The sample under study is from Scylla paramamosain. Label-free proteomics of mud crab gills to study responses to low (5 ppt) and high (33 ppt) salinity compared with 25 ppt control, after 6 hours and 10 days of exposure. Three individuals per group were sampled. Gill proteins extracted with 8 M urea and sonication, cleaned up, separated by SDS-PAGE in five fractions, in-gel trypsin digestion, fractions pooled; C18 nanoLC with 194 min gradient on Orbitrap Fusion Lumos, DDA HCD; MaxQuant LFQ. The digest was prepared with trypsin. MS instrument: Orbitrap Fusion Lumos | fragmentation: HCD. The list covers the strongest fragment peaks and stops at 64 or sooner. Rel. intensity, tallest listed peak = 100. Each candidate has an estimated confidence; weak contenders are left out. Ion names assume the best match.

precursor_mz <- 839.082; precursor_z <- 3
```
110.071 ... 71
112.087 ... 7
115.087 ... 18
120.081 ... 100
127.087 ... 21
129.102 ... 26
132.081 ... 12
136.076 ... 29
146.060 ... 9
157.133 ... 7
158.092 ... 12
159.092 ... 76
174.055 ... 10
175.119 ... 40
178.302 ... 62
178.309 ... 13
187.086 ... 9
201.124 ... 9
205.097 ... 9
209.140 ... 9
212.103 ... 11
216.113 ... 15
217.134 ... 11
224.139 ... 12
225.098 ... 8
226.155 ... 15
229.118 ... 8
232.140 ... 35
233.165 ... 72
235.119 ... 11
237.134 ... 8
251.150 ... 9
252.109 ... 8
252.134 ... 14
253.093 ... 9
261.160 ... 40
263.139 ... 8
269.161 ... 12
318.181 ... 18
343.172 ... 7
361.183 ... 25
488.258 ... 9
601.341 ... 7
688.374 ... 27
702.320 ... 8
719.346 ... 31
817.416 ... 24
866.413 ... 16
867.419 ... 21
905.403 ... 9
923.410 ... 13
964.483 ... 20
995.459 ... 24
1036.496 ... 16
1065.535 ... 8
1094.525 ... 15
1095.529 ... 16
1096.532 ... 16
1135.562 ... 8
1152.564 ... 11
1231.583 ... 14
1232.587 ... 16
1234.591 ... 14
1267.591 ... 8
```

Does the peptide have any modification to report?
Yes, it carries deamidation on N3.

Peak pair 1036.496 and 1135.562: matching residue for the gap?
The residue matching the gap of 99.066 is valine (V), residue mass 99.068.

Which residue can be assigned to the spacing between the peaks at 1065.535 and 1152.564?
It works out to 87.029, which fits serine (S) (residue mass 87.032).

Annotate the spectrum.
{"y1 +R": 175.119, "y4 +QNA": 488.258, "y5 +L": 601.341, "y6 +S": 688.374, "y7 +E": 817.416, "y8 +F": 964.483, "y9 +T": 1065.535, "y10 +S": 1152.564, "y11 +D": 1267.591, "b8": 923.410, "b9 +L": 1036.496, "b10 +V": 1135.562, "y1-NH3": 158.092, "y3-NH3": 343.172, "b8-H2O": 905.403, "immonium H": 110.071, "immonium R-NH3": 112.087, "immonium F": 120.081}

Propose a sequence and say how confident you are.
- TPN(deam)HLETELVLDSTFESLQNAR	0.85